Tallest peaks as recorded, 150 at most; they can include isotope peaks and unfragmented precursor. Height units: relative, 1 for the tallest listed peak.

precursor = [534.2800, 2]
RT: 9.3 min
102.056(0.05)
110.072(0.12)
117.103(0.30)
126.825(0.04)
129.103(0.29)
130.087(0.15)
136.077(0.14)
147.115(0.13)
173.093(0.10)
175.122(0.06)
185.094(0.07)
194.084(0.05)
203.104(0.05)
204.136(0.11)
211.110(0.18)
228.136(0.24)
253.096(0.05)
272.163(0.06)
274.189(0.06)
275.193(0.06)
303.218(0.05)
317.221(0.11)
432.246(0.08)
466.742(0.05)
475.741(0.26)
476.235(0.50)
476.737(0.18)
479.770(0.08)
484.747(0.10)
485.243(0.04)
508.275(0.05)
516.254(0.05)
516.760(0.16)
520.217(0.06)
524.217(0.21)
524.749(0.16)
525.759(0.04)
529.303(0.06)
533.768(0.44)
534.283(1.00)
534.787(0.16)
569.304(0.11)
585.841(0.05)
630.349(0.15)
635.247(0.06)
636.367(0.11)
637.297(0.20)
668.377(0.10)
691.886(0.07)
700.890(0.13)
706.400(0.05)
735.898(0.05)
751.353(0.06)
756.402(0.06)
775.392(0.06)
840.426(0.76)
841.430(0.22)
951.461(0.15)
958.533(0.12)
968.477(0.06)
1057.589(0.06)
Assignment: VQGDVHDIGK
Assignment confidence: 99%
Other contenders: none in contention
Elemental formula: C45H74N14O16
Mass error: +4.4 ppm
Cleavages seen: 8 of 9
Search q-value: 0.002
Neutral mass: 1066.545 Da
Order not fixed by the main ion series: G3-D4
Peak identities: 110.072 H immonium; 129.103 y1-H2O; 130.087 y1-NH3; 147.115 y1; 204.136 y2; 211.110 b2-NH3; 228.136 b2; 253.096 internal HD; 317.221 y3; 432.246 y4; 475.741 y9-H2O(2+); 476.235 y9-NH3(2+); 476.737 y9-NH3(2+) M+1; 484.747 y9(2+); 534.283 parent(2+); 534.787 parent(2+) M+1; 569.304 y5; 668.377 y6; 751.353 b7; 840.426 y8; 841.430 y8 M+1; 951.461 y9-NH3; 968.477 y9

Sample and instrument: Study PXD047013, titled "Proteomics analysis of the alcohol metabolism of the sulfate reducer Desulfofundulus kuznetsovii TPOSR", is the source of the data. organism=Desulfofundulus sp. TPOSR. The sample: strain: TPOSR (DSM 110707); genome: GCF_011393055.1; material: cells; treatment: methanol (20 mM) as electron donor; time: mid-exponential phase. The digesting enzyme was trypsin. Mass spectrometer: Orbitrap Exploris 480. Fragmentation method: HCD.